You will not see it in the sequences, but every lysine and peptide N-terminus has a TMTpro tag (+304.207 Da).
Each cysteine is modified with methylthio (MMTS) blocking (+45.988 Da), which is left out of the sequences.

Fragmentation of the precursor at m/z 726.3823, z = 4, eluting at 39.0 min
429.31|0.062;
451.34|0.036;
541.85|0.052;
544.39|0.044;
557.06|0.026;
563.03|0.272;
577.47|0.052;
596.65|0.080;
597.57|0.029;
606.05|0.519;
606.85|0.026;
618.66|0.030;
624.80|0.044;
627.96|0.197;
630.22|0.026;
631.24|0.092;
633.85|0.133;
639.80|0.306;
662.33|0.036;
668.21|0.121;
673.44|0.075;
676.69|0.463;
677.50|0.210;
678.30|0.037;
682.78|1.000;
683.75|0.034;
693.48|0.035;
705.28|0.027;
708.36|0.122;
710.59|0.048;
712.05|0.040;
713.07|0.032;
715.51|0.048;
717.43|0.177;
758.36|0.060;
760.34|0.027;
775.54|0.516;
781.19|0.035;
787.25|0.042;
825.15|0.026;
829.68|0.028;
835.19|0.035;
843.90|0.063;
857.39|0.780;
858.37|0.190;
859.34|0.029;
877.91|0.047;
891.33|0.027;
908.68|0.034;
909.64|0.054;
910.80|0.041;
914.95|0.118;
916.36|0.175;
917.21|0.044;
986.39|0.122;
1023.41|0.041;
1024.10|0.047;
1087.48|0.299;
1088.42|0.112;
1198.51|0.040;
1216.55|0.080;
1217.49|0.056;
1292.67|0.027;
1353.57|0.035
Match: SEKEATPVVHETEPESGSQPR - 99%
Share of listed intensity explained: 63%
Protein: Protein PRRC2C (PRRC2C, Q9Y520)
Precursor neutral mass: 2901.500 Da
Ions assigned:
429.31|0.062 ?;
451.34|0.036 ?;
541.85|0.052 b_4++;
544.39|0.044 ?;
557.06|0.026 ?;
563.03|0.272 b_10+++;
577.47|0.052 ?;
596.65|0.080 ?;
597.57|0.029 ?;
606.05|0.519 b_11+++;
606.85|0.026 ?;
618.66|0.030 ?;
624.80|0.044 ?;
627.96|0.197 b_6++;
630.22|0.026 ?;
631.24|0.092 y_6;
633.85|0.133 ?;
639.80|0.306 b_12+++;
662.33|0.036 ?;
668.21|0.121 y_12-H2O++;
673.44|0.075 ?;
676.69|0.463 ?;
677.50|0.210 ?;
678.30|0.037 ?;
682.78|1.000 b_13+++;
683.75|0.034 ?;
693.48|0.035 ?;
705.28|0.027 ?;
708.36|0.122 ?;
710.59|0.048 ?;
712.05|0.040 ?;
713.07|0.032 ?;
715.51|0.048 ?;
717.43|0.177 ?;
758.36|0.060 ?;
760.34|0.027 y_7;
775.54|0.516 b_9++;
781.19|0.035 ?;
787.25|0.042 ?;
825.15|0.026 ?;
829.68|0.028 ?;
835.19|0.035 ?;
843.90|0.063 b_10++;
857.39|0.780 y_8;
858.37|0.190 y_8 M+1;
859.34|0.029 ?;
877.91|0.047 ?;
891.33|0.027 ?;
908.68|0.034 b_11++;
909.64|0.054 ?;
910.80|0.041 ?;
914.95|0.118 ?;
916.36|0.175 ?;
917.21|0.044 ?;
986.39|0.122 y_9;
1023.41|0.041 ?;
1024.10|0.047 ?;
1087.48|0.299 y_10;
1088.42|0.112 y_10 M+1;
1198.51|0.040 y_11-H2O;
1216.55|0.080 y_11;
1217.49|0.056 y_11 M+1;
1292.67|0.027 ?;
1353.57|0.035 y_12

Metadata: The sample was prepared from Homo sapiens. Protease: trypsin. Peptides were fragmented with CID and the spectra were recorded on Orbitrap Fusion Lumos. Expect fragment mass errors of up to 0.5 m/z.